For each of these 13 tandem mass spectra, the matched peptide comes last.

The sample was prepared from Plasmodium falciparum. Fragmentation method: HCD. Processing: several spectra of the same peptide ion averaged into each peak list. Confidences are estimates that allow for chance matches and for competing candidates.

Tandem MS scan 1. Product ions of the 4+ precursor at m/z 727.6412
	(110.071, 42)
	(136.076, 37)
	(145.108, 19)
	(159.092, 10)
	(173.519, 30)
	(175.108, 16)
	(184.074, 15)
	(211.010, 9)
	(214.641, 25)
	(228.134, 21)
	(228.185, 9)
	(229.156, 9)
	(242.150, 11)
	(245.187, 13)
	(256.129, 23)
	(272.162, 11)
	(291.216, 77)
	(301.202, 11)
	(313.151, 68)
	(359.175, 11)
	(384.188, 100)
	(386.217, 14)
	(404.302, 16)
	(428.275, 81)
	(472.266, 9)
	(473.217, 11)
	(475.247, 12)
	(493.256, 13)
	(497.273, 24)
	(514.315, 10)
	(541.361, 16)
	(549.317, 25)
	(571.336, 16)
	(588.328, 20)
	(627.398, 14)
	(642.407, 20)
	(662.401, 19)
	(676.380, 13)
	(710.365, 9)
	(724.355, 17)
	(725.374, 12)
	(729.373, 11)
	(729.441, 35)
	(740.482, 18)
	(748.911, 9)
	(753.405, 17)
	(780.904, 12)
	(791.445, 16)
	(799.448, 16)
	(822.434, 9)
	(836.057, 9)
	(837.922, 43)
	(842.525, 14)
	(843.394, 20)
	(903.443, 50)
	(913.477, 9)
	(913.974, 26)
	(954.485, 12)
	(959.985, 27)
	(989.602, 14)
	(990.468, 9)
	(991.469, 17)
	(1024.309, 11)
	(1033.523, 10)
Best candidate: [iTRAQ4plex]-FNSIFSNINEHINMLFLSTIHK[iTRAQ4plex] (firm, 99%)
Molecular formula: C128[13C]6H207N33[15N]2O35S
Explained peaks: 428.275: y2; 291.216: y1; 903.443: b14(2+); 837.922: b13(2+); 110.071: Imm-H; 729.441: y5; 959.985: b15(2+); 214.641: y2(2+); 228.134: internal NI; 588.328: b4-H2O; 642.407: y4; 145.108: tag ion; 724.355: b11(2+); 753.405: b5; 541.361: y3; 799.448: y12(2+); 989.602: y7; 842.525: y6; 493.256: b3; 780.904: b12(2+); 954.485: b7; 475.247: b3-H2O; 359.175: internal INM; 1033.523: b16(2+); 472.266: internal INML; 822.434: b6-H2O

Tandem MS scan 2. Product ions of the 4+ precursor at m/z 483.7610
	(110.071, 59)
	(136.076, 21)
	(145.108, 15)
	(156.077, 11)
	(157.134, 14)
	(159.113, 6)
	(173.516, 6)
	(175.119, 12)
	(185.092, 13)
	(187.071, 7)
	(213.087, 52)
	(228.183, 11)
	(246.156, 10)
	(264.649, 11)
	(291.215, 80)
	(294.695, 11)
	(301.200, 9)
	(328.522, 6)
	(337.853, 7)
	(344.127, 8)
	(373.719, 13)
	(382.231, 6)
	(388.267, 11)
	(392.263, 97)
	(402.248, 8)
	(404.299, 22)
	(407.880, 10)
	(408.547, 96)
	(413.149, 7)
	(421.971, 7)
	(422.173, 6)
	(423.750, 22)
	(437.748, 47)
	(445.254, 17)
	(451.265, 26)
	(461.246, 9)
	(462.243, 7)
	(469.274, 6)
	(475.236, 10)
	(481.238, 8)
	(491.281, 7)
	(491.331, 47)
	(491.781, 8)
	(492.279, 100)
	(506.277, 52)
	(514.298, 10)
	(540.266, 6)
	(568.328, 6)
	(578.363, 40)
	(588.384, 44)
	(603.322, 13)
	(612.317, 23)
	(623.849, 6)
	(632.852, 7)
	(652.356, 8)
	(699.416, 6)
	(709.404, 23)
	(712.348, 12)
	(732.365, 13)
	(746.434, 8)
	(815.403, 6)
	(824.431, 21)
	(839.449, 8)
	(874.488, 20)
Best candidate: [iTRAQ4plex]-EAK[iTRAQ4plex]EQHPDMSVTK[iTRAQ4plex] (firm, 99%)
Molecular formula: C74[13C]9H138N21[15N]3O26S
Explained peaks: 392.263: y2; 408.547: b8(3+); 291.215: y1; 110.071: Imm-H; 506.277: b6(2+); 213.087: internal PD; 491.331: y3; 437.748: b5(2+); 578.363: y4; 612.317: b8(2+); 709.404: y5; 824.431: y6; 874.488: b5; 145.108: tag ion; 373.719: b4(2+); 185.092: internal PD-CO; 712.348: b10-H2O(2+); 246.156: a1; 461.246: y7(2+); 344.127: internal PDM; 746.434: b4; 402.248: internal K[iTRAQ4plex]E; 481.238: b10(3+); 337.853: b6(3+)

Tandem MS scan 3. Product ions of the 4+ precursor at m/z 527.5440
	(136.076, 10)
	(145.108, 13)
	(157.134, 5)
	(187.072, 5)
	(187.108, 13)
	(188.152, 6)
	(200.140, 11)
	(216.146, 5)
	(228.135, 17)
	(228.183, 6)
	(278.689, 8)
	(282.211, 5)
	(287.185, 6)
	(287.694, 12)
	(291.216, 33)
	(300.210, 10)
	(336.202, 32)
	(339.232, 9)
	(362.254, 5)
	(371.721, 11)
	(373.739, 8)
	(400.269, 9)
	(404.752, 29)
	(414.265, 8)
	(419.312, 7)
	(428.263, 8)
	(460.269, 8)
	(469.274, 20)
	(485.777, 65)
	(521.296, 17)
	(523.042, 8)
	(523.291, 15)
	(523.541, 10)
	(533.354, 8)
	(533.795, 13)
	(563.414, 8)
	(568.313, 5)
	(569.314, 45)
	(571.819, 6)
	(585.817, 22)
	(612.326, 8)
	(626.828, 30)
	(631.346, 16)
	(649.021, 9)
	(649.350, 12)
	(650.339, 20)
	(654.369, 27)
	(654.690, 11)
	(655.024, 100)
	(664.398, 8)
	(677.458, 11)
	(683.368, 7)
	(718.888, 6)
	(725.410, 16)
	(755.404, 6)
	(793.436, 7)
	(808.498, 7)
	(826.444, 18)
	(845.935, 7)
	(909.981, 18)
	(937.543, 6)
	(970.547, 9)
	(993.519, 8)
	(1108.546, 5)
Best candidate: [iTRAQ4plex]-AAIRDAIDAEEMNK[iTRAQ4plex]K[iTRAQ4plex] (firm, 99%)
Molecular formula: C81[13C]9H155N24[15N]3O28S
Explained peaks: 485.777: b8(2+); 569.314: y7(2+); 291.216: y1; 336.202: b5(2+); 626.828: y8(2+); 404.752: y4(2+); 654.369: b5-NH3; 585.817: b10(2+); 469.274: y5(2+); 650.339: b11(2+); 521.296: b9(2+); 631.346: y14(3+); 725.410: b6-NH3; 523.291: prec-NH3(4+); 533.795: y6(2+); 145.108: tag ion; 371.721: b6(2+); 677.458: y3; 523.541: prec-NH3(4+) iso1; 339.232: y3(2+); 970.547: b8; 400.269: b3; 460.269: y5-H2O(2+); 428.263: b7(2+); 523.042: prec-H2O(4+); 563.414: y2; 278.689: b4(2+); 683.368: y9(2+); 845.935: y12-NH3(2+); 808.498: y4; 188.152: a1; 287.185: b2; 718.888: y10(2+); 937.543: y5; 282.211: y2(2+); 187.072: internal DA; 216.146: b1

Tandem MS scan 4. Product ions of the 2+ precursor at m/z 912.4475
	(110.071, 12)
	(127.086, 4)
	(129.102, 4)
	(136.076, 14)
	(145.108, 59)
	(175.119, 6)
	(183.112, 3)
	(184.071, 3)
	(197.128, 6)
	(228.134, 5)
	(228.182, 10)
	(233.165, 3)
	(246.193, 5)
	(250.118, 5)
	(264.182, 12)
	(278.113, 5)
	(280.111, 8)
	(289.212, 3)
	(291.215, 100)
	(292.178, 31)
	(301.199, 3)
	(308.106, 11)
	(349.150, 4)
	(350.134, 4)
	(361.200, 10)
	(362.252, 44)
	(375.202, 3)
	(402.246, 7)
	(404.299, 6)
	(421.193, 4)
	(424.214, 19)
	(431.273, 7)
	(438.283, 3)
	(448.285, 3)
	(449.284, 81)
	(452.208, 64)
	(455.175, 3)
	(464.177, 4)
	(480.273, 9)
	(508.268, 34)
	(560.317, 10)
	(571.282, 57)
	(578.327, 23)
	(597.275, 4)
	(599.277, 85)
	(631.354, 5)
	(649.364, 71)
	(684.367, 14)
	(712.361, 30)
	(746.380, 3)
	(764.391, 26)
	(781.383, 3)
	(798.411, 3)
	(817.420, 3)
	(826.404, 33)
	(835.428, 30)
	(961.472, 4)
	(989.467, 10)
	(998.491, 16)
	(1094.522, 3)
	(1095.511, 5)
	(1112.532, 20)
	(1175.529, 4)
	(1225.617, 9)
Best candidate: [iTRAQ4plex]-FC[Carbamidomethyl]FINYADAESAK[iTRAQ4plex] (firm, 99%)
Molecular formula: C77[13C]6H122N18[15N]2O24S
Explained peaks: 291.215: y1; 599.277: b3; 449.284: y3; 649.364: y5; 452.208: b2; 145.108: tag ion; 571.282: a3; 362.252: y2; 826.404: b5; 292.178: b1; 712.361: b4; 835.428: y7; 764.391: y6; 578.327: y4; 1112.532: y9; 424.214: a2; 998.491: y8; 136.076: Imm-Y; 684.367: a4; 264.182: a1; 308.106: internal C[Carbamidomethyl]F; 560.317: y4-H2O; 989.467: b6; 1225.617: y10; 280.111: internal C[Carbamidomethyl]F-CO; 431.273: y3-H2O; 1095.511: y9-NH3; 278.113: internal NY; 631.354: y5-H2O; 250.118: internal NY-CO; 228.134: internal IN; 1175.529: b8; 464.177: internal NYAD; 961.472: a6; 350.134: internal YAD; 349.150: internal NYA; 421.193: internal C[Carbamidomethyl]FI; 798.411: a5; 375.202: internal FIN; 817.420: y7-H2O; 1094.522: y9-H2O; 746.380: y6-H2O

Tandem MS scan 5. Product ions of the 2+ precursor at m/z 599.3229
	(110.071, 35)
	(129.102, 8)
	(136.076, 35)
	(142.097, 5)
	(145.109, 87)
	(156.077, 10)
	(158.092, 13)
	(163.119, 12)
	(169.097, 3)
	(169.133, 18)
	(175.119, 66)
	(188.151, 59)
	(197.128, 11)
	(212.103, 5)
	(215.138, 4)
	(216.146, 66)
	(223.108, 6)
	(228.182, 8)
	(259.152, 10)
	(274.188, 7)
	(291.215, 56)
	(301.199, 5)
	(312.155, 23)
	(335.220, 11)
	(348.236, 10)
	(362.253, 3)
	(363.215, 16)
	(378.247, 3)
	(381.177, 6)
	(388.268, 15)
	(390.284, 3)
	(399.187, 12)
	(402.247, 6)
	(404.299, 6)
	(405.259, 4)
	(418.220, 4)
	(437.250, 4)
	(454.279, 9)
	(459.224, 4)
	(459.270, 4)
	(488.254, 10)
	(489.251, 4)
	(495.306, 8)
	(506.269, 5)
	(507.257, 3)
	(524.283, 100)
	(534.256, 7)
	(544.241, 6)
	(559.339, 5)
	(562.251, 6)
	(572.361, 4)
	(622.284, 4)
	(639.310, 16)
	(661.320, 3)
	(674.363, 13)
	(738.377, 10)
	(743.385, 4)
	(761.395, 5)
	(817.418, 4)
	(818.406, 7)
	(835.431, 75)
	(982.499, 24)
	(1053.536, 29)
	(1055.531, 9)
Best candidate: [iTRAQ4plex]-AFPVDSYVR (firm, 99%)
Molecular formula: C53[13C]3H84N13[15N]O15; Source protein: Niemann-Pick type C1-related protein (NCR1, Q8I266)
Explained peaks: 524.283: y4; 145.109: tag ion; 835.431: y7; 175.119: y1; 216.146: b1; 188.151: a1; 136.076: Imm-Y; 982.499: y8; 312.155: internal PVD; 169.133: internal PV-CO; 639.310: y5; 363.215: b2; 158.092: y1-NH3; 674.363: b5; 399.187: internal PVDS; 197.128: internal PV; 335.220: a2; 738.377: y6; 274.188: y2; 818.406: y7-NH3; 562.251: internal PVDSY; 506.269: y4-H2O; 761.395: b6; 559.339: b4; 743.385: b6-H2O; 437.250: y3; 622.284: y5-NH3; 459.224: internal FPVD; 817.418: y7-H2O; 418.220: y7(2+); 507.257: y4-NH3; 661.320: internal PVDSYV

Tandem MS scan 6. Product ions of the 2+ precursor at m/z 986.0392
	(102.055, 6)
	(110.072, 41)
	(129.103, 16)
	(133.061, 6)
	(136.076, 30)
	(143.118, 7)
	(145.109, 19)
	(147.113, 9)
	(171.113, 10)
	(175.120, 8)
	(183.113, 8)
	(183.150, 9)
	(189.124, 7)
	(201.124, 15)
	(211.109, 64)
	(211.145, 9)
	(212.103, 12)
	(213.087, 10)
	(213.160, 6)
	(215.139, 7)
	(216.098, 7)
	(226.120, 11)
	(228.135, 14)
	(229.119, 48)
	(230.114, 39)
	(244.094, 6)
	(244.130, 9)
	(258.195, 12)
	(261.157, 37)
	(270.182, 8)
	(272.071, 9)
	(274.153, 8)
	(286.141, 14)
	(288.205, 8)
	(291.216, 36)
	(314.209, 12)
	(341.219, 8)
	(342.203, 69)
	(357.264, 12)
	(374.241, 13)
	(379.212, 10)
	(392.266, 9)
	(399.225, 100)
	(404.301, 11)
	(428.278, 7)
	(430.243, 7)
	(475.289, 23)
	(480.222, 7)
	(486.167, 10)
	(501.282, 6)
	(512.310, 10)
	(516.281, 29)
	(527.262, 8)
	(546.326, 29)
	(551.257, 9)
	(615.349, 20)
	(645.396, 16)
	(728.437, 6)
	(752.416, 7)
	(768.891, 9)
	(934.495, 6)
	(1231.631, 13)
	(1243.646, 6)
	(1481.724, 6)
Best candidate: [iTRAQ4plex]-ELEVITNYLSTC[Carbamidomethyl]IK[iTRAQ4plex] (good, 90%)
Molecular formula: C82[13C]6H147N19[15N]2O27S
Explained peaks: 291.216: y1; 136.076: Imm-Y; 516.281: b3; 546.326: y3-H2O; 615.349: b4; 145.109: tag ion; 404.301: y2; 274.153: b1; 752.416: y5; 102.055: Imm-E; 728.437: b5; 1243.646: y9

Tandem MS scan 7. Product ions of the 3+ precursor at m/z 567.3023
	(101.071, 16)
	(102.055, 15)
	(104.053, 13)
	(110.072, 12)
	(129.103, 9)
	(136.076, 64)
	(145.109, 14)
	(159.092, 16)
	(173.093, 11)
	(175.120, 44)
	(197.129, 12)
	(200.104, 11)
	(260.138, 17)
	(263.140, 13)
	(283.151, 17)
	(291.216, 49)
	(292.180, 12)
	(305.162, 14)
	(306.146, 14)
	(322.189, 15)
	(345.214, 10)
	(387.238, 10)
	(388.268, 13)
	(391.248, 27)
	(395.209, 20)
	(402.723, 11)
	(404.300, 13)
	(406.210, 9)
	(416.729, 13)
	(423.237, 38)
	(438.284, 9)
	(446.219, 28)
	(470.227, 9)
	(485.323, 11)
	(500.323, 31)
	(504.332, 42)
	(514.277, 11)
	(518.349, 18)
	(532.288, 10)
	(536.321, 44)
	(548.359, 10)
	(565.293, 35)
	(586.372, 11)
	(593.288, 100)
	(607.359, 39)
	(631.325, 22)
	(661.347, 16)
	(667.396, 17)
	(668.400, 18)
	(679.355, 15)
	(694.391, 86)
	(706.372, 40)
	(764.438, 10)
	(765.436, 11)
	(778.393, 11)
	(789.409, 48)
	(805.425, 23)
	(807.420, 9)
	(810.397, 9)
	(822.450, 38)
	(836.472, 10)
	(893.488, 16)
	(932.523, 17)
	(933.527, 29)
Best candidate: [iTRAQ4plex]-DWFLTAQSALTFR (firm, 99%)
Molecular formula: C77[13C]3H118N19[15N]O21
Explained peaks: 593.288: b3; 694.391: y6; 789.409: b5-H2O; 175.120: y1; 536.321: y4; 706.372: b4; 607.359: y5; 822.450: y7; 423.237: y3; 565.293: a3; 446.219: b2; 805.425: y7-NH3; 260.138: b1; 159.092: Imm-W; 101.071: Imm-Q; 893.488: y8; 322.189: y2; 305.162: y2-NH3; 145.109: tag ion; 402.723: y7-H2O(2+); 173.093: internal TA; 200.104: internal AQ; 406.210: y3-NH3; 807.420: b5

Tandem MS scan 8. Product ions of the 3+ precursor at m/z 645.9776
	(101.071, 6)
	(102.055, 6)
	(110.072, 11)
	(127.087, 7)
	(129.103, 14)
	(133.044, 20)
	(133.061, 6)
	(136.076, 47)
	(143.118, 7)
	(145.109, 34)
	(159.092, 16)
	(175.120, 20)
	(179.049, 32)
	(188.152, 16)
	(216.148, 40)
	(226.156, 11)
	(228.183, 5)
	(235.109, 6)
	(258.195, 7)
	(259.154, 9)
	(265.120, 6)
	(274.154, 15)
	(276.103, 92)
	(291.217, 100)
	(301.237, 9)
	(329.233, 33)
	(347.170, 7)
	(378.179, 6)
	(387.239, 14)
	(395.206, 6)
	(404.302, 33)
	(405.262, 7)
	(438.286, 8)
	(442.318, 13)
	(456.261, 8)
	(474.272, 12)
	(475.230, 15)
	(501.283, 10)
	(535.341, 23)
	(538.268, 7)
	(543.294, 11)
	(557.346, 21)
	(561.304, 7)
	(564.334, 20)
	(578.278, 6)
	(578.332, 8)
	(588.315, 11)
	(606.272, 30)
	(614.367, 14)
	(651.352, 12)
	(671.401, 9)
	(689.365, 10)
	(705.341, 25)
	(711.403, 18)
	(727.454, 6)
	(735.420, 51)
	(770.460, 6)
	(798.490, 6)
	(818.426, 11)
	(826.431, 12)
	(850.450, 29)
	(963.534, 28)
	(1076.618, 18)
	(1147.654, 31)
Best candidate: [iTRAQ4plex]-EISSQC[Carbamidomethyl]NFDFC[Carbamidomethyl]IK[iTRAQ4plex] (firm, 99%)
Molecular formula: C78[13C]6H130N20[15N]2O26S2
Explained peaks: 291.217: y1; 145.109: tag ion; 404.302: y2; 133.044: Imm-C(cam); 564.334: y3; 711.403: y4; 274.154: b1; 387.239: b2; 474.272: b3; 826.431: y5; 543.294: b4-H2O; 689.365: b5; 456.261: b3-H2O; 561.304: b4; 101.071: Imm-Q; 102.055: Imm-E

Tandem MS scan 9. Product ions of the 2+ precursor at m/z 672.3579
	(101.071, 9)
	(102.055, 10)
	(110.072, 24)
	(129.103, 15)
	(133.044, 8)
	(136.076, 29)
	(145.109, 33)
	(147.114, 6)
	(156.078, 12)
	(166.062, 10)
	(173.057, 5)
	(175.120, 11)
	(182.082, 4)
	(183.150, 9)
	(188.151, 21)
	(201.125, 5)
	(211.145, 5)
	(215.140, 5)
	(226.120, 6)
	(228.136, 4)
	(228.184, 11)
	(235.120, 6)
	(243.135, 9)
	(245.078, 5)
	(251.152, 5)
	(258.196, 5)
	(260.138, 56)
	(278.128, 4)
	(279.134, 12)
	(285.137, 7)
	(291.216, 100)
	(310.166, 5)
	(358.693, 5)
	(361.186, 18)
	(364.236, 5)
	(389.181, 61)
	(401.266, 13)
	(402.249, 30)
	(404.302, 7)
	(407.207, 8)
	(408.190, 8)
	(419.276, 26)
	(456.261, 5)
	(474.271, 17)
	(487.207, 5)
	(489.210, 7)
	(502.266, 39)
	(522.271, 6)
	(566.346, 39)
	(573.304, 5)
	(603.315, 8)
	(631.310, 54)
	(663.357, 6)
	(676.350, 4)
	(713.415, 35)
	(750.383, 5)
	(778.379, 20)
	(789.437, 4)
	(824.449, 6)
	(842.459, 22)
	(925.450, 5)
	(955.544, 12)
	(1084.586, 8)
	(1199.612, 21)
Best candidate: [iTRAQ4plex]-DELEFFQK[iTRAQ4plex] (firm, 99%)
Molecular formula: C57[13C]6H94N12[15N]2O18
Explained peaks: 291.216: y1; 389.181: b2; 260.138: b1; 631.310: b4; 502.266: b3; 566.346: y3; 713.415: y4; 145.109: tag ion; 402.249: y2-NH3; 419.276: y2; 842.459: y5; 778.379: b5; 361.186: a2; 474.271: a3; 401.266: y2-H2O; 955.544: y6; 102.055: Imm-E; 101.071: Imm-Q; 243.135: internal EL; 603.315: a4; 1084.586: y7; 663.357: prec-H2O(2+); 824.449: y5-H2O; 925.450: b6; 750.383: a5; 215.140: internal EL-CO

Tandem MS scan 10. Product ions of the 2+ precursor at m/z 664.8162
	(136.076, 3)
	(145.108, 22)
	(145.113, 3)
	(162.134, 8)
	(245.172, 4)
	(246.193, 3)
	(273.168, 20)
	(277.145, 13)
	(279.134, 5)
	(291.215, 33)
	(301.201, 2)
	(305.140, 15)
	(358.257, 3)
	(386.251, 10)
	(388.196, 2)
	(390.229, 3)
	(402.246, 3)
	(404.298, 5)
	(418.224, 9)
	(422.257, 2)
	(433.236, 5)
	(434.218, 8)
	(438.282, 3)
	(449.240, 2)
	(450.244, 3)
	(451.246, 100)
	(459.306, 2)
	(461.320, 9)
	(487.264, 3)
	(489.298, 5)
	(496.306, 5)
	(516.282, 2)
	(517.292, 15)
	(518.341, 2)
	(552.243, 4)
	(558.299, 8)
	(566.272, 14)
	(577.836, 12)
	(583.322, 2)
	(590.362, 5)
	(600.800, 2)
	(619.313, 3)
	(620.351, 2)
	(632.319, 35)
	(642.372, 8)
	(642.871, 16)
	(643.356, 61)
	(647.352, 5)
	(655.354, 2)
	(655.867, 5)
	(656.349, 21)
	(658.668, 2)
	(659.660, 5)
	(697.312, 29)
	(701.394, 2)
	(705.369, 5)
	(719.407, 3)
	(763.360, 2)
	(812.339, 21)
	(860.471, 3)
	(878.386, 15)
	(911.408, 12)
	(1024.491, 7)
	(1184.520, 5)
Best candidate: [iTRAQ4plex]-C[Carbamidomethyl]LVDMDC[Carbamidomethyl]K[iTRAQ4plex] (firm, 99%)
Molecular formula: C48[13C]6H93N13[15N]2O17S3
Explained peaks: 451.246: y2; 632.319: b4; 291.215: y1; 697.312: y4; 145.108: tag ion; 812.339: y5; 305.140: b1; 878.386: b6; 517.292: b3; 566.272: y3; 277.145: a1; 911.408: y6; 418.224: b2; 434.218: y2-NH3; 1024.491: y7; 489.298: a3; 433.236: y2-H2O; 390.229: a2; 763.360: b5

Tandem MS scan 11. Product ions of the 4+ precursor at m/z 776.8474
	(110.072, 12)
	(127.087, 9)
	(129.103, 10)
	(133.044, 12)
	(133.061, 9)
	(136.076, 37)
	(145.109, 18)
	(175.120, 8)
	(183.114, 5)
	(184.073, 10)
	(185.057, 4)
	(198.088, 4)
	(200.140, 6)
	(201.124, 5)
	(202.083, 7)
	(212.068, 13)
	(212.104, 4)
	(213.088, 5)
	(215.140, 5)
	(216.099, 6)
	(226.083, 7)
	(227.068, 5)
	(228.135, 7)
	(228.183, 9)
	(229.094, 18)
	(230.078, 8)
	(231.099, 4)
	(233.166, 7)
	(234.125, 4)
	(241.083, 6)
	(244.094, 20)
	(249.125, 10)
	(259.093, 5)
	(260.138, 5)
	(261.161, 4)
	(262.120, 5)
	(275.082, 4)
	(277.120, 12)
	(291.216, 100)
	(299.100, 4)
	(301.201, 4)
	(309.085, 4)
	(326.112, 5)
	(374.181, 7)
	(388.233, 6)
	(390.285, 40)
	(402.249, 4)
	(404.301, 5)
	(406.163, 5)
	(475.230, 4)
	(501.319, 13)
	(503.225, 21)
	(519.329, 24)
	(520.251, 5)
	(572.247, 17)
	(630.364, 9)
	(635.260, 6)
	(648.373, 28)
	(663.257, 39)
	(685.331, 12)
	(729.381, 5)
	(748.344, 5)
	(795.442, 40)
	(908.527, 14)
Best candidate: [iTRAQ4plex]-DNEC[Carbamidomethyl]IC[Carbamidomethyl]NNNNNNNSNNFLFEEVK[iTRAQ4plex] (good, 90%)
Molecular formula: C121[13C]6H194N38[15N]2O47S2
Explained peaks: 291.216: y1; 390.285: y2; 795.442: y5; 663.257: b4; 648.373: y4; 519.329: y3; 503.225: b3; 244.094: internal NE; 145.109: tag ion; 229.094: internal NN; 908.527: y6; 501.319: y3-H2O; 133.044: Imm-C(cam); 277.120: internal FE; 184.073: internal NS-H2O; 249.125: internal FE-CO; 630.364: y4-H2O; 233.166: internal FL-CO; 374.181: b2; 202.083: internal NS; 226.083: internal NE-H2O; 216.099: internal NE-CO; 635.260: a4; 241.083: internal EE-H2O; 259.093: internal EE; 260.138: b1; 406.163: internal FEE; 262.120: internal NF; 275.082: internal C[Carbamidomethyl]N; 261.161: internal FL; 475.230: a3; 234.125: internal NF-CO; 231.099: internal EE-CO

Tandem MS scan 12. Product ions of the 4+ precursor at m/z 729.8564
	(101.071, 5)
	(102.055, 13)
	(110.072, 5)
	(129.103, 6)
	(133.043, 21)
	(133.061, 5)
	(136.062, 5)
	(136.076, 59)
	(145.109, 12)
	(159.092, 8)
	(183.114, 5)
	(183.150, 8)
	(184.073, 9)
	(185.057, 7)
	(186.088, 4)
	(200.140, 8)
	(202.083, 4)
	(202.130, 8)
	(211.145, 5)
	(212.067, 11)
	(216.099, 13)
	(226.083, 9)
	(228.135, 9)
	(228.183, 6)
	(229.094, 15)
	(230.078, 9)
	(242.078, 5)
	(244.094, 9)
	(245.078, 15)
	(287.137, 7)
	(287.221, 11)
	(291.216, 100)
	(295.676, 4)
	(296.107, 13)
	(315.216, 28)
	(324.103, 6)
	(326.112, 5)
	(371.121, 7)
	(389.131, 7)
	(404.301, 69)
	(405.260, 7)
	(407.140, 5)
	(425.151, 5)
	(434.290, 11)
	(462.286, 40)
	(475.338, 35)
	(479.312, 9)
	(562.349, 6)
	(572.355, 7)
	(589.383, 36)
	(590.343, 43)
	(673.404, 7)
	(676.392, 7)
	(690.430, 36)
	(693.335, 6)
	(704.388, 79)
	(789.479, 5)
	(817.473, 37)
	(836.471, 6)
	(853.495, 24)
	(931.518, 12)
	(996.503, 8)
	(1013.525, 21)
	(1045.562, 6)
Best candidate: [iTRAQ4plex]-GIFQNINNNNEGSDEIC[Carbamidomethyl]YTNALK[iTRAQ4plex] (firm, 99%)
Molecular formula: C118[13C]6H194N34[15N]2O43S; Source protein: Protein SEY1 homolog (SEY1, Q8ILT5)
Explained peaks: 291.216: y1; 704.388: b5; 404.301: y2; 136.076: Imm-Y; 590.343: b4; 462.286: b3; 817.473: b6; 690.430: y5; 589.383: y4; 475.338: y3; 315.216: b2; 853.495: y6; 1013.525: y7; 133.043: Imm-C(cam); 245.078: internal DE; 229.094: internal NN; 102.055: Imm-E; 216.099: internal TN; 296.107: internal C[Carbamidomethyl]Y-CO; 931.518: b7; 145.109: tag ion; 434.290: a3; 287.221: a2; 244.094: internal NE; 228.135: internal NI; 226.083: internal NE-H2O; 202.130: b1; 200.140: internal NI-CO; 996.503: y7-NH3; 673.404: y5-NH3; 676.392: a5; 572.355: y4-NH3; 287.137: internal TNA; 389.131: internal EGSD; 836.471: y6-NH3; 1045.562: b8; 562.349: a4; 324.103: internal C[Carbamidomethyl]Y; 789.479: a6; 425.151: internal C[Carbamidomethyl]YT; 407.140: internal C[Carbamidomethyl]YT-H2O; 101.071: Imm-Q; 186.088: internal NA

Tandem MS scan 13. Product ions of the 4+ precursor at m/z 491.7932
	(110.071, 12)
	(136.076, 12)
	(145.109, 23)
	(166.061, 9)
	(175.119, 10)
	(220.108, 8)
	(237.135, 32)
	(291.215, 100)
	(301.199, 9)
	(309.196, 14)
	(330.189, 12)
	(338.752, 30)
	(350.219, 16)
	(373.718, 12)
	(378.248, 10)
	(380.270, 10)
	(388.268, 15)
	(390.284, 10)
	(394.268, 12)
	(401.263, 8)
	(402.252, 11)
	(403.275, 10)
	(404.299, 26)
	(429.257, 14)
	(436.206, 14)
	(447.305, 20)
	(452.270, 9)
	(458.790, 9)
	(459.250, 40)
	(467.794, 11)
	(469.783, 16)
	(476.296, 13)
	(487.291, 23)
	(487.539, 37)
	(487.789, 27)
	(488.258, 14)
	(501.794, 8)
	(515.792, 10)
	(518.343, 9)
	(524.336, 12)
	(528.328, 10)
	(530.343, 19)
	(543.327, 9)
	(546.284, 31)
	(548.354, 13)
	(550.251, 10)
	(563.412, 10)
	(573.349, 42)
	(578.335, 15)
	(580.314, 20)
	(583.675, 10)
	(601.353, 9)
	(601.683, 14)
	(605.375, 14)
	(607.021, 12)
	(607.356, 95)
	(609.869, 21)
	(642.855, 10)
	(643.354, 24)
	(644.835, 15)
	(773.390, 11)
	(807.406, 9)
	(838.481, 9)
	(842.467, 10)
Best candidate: [iTRAQ4plex]-AK[iTRAQ4plex]EEGNLEEIK[iTRAQ4plex]K[iTRAQ4plex] (firm, 99%)
Molecular formula: C75[13C]12H150N20[15N]4O26; Source protein: Flap endonuclease 1 (FEN1, Q7K734)
Explained peaks: 291.215: y1; 459.250: b6(2+); 487.539: prec-NH3(4+); 338.752: y3(2+); 487.789: prec-NH3(4+) iso1; 145.109: tag ion; 487.291: prec-H2O(4+); 609.869: y8(2+); 580.314: b8(2+); 644.835: b9(2+); 309.196: b3(2+); 373.718: b4(2+); 524.336: y6(2+); 394.268: y4-H2O(2+); 467.794: y5(2+); 583.675: y11(3+); 403.275: y4(2+); 515.792: b7(2+); 563.412: y2; 458.790: y5-H2O(2+); 601.353: y8-NH3(2+)